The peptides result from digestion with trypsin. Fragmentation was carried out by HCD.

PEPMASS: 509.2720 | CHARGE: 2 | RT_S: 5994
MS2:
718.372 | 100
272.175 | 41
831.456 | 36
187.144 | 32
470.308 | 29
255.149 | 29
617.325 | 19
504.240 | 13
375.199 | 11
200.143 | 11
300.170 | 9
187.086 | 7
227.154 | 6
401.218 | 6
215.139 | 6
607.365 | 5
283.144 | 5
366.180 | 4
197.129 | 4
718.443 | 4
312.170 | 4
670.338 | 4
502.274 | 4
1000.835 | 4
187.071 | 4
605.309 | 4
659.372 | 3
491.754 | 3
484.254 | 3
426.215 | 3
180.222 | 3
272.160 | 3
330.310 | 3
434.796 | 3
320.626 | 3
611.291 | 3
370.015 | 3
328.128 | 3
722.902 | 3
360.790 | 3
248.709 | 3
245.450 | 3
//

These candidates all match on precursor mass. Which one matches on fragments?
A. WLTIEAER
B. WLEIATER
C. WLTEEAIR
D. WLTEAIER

(A)

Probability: 99%
Interpreted peaks:
375.199 → y3
504.240 → y4
617.325 → y5
718.372 → y6
831.456 → y7
300.170 → b2
401.218 → b3
272.175 → a2
187.144 → internal LT-CO
197.129 → internal LT-H2O
215.139 → internal LT